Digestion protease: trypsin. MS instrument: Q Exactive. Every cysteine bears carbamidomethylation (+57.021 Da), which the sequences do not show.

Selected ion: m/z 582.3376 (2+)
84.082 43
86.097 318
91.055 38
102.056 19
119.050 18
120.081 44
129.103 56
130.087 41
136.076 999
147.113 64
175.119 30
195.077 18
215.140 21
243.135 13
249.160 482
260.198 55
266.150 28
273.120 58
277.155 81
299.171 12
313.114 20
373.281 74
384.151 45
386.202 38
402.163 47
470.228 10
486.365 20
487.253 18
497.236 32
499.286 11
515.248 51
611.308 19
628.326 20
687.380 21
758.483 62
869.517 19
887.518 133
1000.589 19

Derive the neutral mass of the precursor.
Neutral mass = 2 × (m/z − 1.00728) = 1162.661 Da.

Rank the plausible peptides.
YLESNALLLK
Confidence: confident
Other candidates: none

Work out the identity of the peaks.
y1 147.113; y2 260.198; y3 373.281; y4 486.365; y7 758.483; y8 887.518; b2 277.155; y1-H2O 129.103; y1-NH3 130.087; y8-H2O 869.517; a2 249.160; internal LE-CO 215.140; internal LE 243.135; internal SNA 273.120; internal NAL 299.171; internal SNAL 386.202; internal ESNA 402.163; immonium K-NH3 84.082; immonium L/I 86.097; immonium E 102.056; immonium Y 136.076

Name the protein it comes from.
Acetyl-CoA carboxylase (LMXM_30_2970, E9B297), residues 895 to 904.

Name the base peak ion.
The ion immonium Y accounts for m/z 136.076: the immonium ion of tyrosine.

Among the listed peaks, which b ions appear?
b2.

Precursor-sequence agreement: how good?
Using the theoretical m/z of 582.3372, one obtains an error of +0.7 ppm.